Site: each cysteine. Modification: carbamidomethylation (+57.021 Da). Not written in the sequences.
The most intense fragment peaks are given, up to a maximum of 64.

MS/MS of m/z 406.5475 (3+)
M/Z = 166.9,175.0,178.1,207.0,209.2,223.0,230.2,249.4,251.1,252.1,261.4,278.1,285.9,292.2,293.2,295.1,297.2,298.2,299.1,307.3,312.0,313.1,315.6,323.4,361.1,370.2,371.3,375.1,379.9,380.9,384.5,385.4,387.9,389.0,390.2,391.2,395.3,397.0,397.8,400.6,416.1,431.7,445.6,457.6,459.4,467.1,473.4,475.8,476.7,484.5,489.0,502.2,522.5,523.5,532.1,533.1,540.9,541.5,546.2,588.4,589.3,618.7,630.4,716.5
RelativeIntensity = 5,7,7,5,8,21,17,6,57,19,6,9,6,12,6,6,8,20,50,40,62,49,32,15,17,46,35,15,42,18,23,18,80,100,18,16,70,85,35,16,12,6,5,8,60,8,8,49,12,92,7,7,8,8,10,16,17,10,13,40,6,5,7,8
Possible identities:
1) HLHNKEHFR | 0.99
PTMs: none; Chemical formula: C54H80N20O13; Calculated monoisotopic mass: 1216.6214 Da; Explained intensity: 30%; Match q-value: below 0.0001; Stretches of unproven order: H7-F8
Matched peaks: 175.0 (y1), 459.4 (y3), 230.2 (y3^2+), 588.4 (y4), 716.5 (y5), 416.1 (y6^2+), 484.5 (y7^2+), 323.4 (y7^3+), 540.9 (y8^2+), 361.1 (y8^3+), 251.1 (b2), 502.2 (b4), 630.4 (b5), 315.6 (b5^2+), 522.5 (b8^2+), 370.2 (b3-18), 400.6 (p-18^3+), 589.3 (y4 13C)

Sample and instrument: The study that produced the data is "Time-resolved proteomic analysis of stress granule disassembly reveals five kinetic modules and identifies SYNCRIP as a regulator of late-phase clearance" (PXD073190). Organism of origin: Homo sapiens. Recorded for this sample: strain: HEK293T; material: stress granule cores (cells); genotype: Halo-FLAG-G3BP1 expression; treatment: sodium arsenite stress then recovery, VL1 UV crosslinking; dose: 300 µM arsenite, 30 min; extract: anti-FLAG immunoprecipitation of G3BP1-proximal proteins. Digestion enzyme: trypsin. The fragmentation method was CID, and the measurements were made on LTQ Orbitrap. Low-resolution MS/MS; allow 0.5 m/z on fragment masses.